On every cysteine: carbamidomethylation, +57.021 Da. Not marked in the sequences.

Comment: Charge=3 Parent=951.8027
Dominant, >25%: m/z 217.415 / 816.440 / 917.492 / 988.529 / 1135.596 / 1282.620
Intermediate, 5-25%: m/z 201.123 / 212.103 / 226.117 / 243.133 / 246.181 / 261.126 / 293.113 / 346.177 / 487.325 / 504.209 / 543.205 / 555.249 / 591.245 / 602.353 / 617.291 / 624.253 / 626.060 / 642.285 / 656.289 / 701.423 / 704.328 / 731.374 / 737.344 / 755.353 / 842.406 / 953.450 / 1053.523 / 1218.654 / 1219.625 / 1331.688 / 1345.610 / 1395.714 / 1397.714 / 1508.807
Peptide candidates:
1. ISYYEVSPNYEILM[+15.9949]FATDVDQIVK | 0.99
Mods: oxidation on M14
Precursor error: +1.1 ppm
Explained intensity: 78%
Cleavages seen: 15 of 23
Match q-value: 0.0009
Protein match: Complement factor B isoform X1 (cfb, A0ACD6B6J4)
Species: Danio rerio
Residues the ladder does not order: I1-S2, Y3-E5, P8-E11, Q21-I22, V23-K24
Ions assigned:
| m/z | ion |
|---|---|
| 246.181 | y2 +VK |
| 487.325 | y4 +QI |
| 602.353 | y5 +D |
| 701.423 | y6 +V |
| 816.440 | y7 +D |
| 917.492 | y8 +T |
| 988.529 | y9 +A |
| 1135.596 | y10 +F |
| 1282.620 | y11 +M[+15.9949] |
| 1395.714 | y12 +L |
| 1508.807 | y13 +I |
| 201.123 | b2 +IS |
| 656.289 | b5 +YYE |
| 755.353 | b6 +V |
| 842.406 | b7 +S |
| 1345.610 | b11 |
| 346.177 | b3-H2O |
| 737.344 | b6-H2O |
| 212.103 | PN internal |
| 243.133 | EI internal |
| 261.126 | LM[+15.9949] internal |
| 293.113 | YE internal |
| 504.209 | PNYE internal |
| 543.205 | SYYE internal |
| 617.291 | PNYEI internal |

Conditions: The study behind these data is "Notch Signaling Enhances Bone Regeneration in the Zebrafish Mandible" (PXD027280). In terms of species, the sample is from Danio rerio. The digest was prepared with trypsin. Data were collected on Q Exactive HF. Charge deconvolution was applied to those fragments whose charge was readable.